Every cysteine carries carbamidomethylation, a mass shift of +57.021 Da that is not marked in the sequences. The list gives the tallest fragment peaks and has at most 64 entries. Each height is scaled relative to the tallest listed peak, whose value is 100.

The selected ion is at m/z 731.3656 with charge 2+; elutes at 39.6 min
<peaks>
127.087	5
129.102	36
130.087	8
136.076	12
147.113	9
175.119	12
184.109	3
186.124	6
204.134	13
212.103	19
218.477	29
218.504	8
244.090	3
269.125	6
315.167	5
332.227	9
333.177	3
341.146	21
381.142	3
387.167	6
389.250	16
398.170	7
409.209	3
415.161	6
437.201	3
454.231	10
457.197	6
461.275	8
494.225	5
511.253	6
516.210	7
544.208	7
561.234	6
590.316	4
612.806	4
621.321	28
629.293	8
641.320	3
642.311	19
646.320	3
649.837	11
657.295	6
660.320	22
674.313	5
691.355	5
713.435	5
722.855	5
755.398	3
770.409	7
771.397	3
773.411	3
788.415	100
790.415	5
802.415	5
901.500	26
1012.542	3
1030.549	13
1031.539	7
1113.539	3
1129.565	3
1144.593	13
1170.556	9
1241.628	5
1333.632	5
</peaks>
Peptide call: not identified
Precursor neutral mass: 1460.717 Da

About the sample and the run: Source organism: Drosophila melanogaster. The study examines how the CELF family RNA-binding protein Bruno 1 (Bru1) controls myofibril assembly, growth and maturation and a developmental splicing transition in Drosophila indirect flight muscle. Whole-proteome label-free mass spectrometry compared control (w1118) and bru1 mutant (bru1M2) flight muscle at 72 h after puparium formation and in 1-day adults, with 4 biological replicates per genotype, alongside mRNA-Seq. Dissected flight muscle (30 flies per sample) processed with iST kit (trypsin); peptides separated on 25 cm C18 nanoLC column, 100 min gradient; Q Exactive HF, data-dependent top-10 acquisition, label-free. The sample: material: flight muscle. Protease: trypsin. Setup: Q Exactive HF, HCD.